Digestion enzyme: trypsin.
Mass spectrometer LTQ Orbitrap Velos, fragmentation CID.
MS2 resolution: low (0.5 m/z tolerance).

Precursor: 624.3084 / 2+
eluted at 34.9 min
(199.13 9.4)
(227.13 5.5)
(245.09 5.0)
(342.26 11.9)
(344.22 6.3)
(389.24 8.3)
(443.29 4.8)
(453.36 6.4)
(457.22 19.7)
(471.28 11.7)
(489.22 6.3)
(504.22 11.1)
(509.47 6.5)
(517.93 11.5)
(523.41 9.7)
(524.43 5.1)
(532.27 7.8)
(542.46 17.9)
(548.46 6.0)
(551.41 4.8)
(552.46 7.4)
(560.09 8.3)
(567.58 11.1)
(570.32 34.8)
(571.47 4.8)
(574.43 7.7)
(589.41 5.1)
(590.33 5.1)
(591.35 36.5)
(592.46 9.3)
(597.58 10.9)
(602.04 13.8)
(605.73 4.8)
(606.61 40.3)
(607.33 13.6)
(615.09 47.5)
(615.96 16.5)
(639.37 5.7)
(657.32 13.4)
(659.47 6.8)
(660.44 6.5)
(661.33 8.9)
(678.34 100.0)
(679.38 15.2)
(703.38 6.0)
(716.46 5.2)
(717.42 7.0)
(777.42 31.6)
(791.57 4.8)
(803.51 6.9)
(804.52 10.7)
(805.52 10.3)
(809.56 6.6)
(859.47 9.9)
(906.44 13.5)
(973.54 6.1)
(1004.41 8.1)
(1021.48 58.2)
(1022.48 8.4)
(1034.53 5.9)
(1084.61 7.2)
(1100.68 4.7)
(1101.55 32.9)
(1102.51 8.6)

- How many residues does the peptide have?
  Number of residues: 11.

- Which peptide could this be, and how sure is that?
  LLDEVSSDNKQ (99%)

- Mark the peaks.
  199.13: a2 | 227.13: b2 | 342.26: b3 | 389.24: y3 | 443.29: a4 | 453.36: b4-H2O | 471.28: b4 | 504.22: y4 | 552.46: b5-H2O | 570.32: b5 | 571.47: b5 M+1 | 591.35: y5 | 592.46: y5 M+1 | 615.09: precursor-H2O 2+ | 639.37: b6-H2O | 657.32: b6 | 661.33: y6-NH3 | 678.34: y6 | 679.38: y6 M+1 | 716.46: a7 | 777.42: y7 | 859.47: b8 | 906.44: y8 | 973.54: b9 | 1004.41: y9-NH3 | 1021.48: y9 | 1022.48: y9 M+1 | 1084.61: b10-NH3 | 1101.55: b10 | 1102.51: b10 M+1

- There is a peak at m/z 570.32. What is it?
  The ion b5 gives the peak at m/z 570.32; it corresponds to the first 5 residues (LLDEV), charge 1+.

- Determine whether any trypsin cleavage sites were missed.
  1: after K10.

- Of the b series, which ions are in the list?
  b2, b3, b4, b5, b6, b8, b9 and b10.